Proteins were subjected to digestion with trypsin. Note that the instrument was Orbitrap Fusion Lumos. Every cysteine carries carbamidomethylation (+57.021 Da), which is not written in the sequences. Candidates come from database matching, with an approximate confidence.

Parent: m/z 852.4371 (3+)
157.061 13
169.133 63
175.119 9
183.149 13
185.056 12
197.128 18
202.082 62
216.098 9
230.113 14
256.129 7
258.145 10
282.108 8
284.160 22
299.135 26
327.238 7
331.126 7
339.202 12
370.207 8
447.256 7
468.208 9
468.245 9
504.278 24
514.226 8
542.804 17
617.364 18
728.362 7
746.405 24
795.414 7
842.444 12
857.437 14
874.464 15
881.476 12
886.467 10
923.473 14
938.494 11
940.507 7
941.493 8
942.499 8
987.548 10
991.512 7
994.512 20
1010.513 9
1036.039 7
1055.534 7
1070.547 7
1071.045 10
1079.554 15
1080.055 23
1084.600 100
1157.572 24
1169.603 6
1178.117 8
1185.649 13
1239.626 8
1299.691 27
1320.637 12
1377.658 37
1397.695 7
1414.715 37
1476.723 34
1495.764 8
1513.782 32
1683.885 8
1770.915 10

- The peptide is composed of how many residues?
  Residue count: 25.

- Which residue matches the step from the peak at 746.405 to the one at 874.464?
  The gap comes to 128.059. The residue that fits is glutamine (Q), residue mass 128.059.

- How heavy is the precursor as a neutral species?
  With 1.00728 as the proton mass, (m/z − 1.00728) × 3 = 2554.289 Da.

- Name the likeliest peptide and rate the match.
  SNPVSATQSGIVDNTPLQELGGKDK (prob. 0.99)

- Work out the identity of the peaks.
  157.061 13 none
169.133 63 int PV-CO
175.119 9 none
183.149 13 none
185.056 12 b2-NH3
197.128 18 int PV
202.082 62 b2
216.098 9 int QS
230.113 14 int TQ
256.129 7 none
258.145 10 int VSA
282.108 8 b3-NH3
284.160 22 int PVS
299.135 26 b3
327.238 7 none
331.126 7 int DNT
339.202 12 int PLQ
370.207 8 none
447.256 7 y4
468.208 9 b5-NH3
468.245 9 int PLQE
504.278 24 y5
514.226 8 none
542.804 17 y10^2
617.364 18 y6
728.362 7 none
746.405 24 y7
795.414 7 none
842.444 12 y16^2
857.437 14 y8-NH3
874.464 15 y8
881.476 12 none
886.467 10 none
923.473 14 none
938.494 11 none
940.507 7 none
941.493 8 none
942.499 8 none
987.548 10 y9
991.512 7 y19-H2O^2
994.512 20 none
1010.513 9 none
1036.039 7 y20^2
1055.534 7 none
1070.547 7 y21-H2O^2
1071.045 10 y21-NH3^2
1079.554 15 y21^2
1080.055 23 y21^2 isotope
1084.600 100 y10
1157.572 24 none
1169.603 6 none
1178.117 8 none
1185.649 13 y11
1239.626 8 none
1299.691 27 y12
1320.637 12 none
1377.658 37 none
1397.695 7 y13-NH3
1414.715 37 y13
1476.723 34 none
1495.764 8 y14-H2O
1513.782 32 y14
1683.885 8 y16
1770.915 10 y17

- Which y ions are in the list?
  y4, y5, y6, y7, y8, y9, y10, y11, y12, y13, y14, y16, y17, y20 and y21.

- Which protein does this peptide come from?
  Trimeric autotransporter adhesin (Fjoh_2050, A5FI90), residues 43 to 67.

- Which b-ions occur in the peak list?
  b2 and b3.